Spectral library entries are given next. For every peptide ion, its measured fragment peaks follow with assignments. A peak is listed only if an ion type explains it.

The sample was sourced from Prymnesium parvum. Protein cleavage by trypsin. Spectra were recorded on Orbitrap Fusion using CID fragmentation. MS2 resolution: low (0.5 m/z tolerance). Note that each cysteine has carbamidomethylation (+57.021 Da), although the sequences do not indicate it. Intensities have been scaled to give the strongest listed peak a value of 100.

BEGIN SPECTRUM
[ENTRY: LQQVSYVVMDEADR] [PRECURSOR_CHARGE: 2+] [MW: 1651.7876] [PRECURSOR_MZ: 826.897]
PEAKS
mz 361.21 intens 15 y(3)
mz 370.23 intens 29 b(3)
mz 441.23 intens 12 a(4)
mz 469.24 intens 30 b(4)
mz 470.18 intens 13 b(4) iso1
mz 490.27 intens 15 y(4)
mz 556.40 intens 13 b(5)
mz 605.29 intens 52 y(5)
mz 606.21 intens 13 y(5) iso1
mz 701.40 intens 19 b(6)-H2O
mz 706.30 intens 18 y(12)++
mz 719.42 intens 29 b(6)
mz 720.46 intens 10 b(6) iso1
mz 736.34 intens 100 y(6)
mz 737.30 intens 24 y(6) iso1
mz 770.38 intens 15 y(13)++
mz 790.44 intens 12 a(7)
mz 800.53 intens 53 b(7)-H2O
mz 818.00 intens 30 precursor-H2O++
mz 835.40 intens 89 y(7)
mz 836.47 intens 18 y(7) iso1
mz 917.52 intens 41 b(8)
mz 934.40 intens 84 y(8)
mz 935.45 intens 19 y(8) iso1
mz 1048.50 intens 30 b(9)
mz 1097.56 intens 54 y(9)
mz 1184.56 intens 100 y(10)
mz 1283.78 intens 45 y(11)
mz 1284.68 intens 23 y(11) iso1
mz 1411.65 intens 73 y(12)
mz 1412.56 intens 15 y(12) iso1
mz 1478.77 intens 11 b(13)
END SPECTRUM
Confidence in the match: very high